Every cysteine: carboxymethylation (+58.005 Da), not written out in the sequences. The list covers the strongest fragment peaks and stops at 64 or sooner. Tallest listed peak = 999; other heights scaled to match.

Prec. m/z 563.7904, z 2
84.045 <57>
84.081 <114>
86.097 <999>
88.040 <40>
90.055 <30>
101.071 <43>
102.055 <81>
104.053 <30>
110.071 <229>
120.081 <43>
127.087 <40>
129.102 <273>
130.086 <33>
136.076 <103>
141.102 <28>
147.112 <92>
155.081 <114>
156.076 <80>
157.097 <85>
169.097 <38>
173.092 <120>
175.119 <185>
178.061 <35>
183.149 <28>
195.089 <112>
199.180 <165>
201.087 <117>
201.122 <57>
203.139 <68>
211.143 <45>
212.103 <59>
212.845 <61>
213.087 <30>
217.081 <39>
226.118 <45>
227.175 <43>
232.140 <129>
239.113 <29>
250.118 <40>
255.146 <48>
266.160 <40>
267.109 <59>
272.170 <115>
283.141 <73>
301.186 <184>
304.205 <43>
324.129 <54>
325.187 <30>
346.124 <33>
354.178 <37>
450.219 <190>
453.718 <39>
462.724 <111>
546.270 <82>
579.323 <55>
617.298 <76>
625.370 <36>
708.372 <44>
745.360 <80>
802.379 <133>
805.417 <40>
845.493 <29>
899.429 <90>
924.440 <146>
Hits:
- GVEESPQVPGK - fair
Identified fragments:
m/z 84.045: immonium E-H2O
m/z 84.081: immonium K-NH3
m/z 101.071: immonium Q
m/z 102.055: immonium E
m/z 129.102: a2
m/z 130.086: y1-NH3
m/z 147.112: y1
m/z 157.097: b2
m/z 301.186: y3
m/z 625.370: y6

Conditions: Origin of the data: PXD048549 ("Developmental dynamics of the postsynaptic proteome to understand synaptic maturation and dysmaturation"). Organisms in this study: Callithrix jacchus and Mus musculus. Postsynaptic density purified by differential and sucrose gradient centrifugation; reduction, carboxymethylation, desalting, trypsin digestion; nano-LC C18 250 min gradient on Q Exactive HF-X, positive mode, top-10 data-dependent acquisition, label-free quantification. Sample details: health: normal; time: adult; extract: postsynaptic density fraction. Cleavage enzyme: trypsin. Recorded with HCD fragmentation (instrument: Q Exactive HF-X).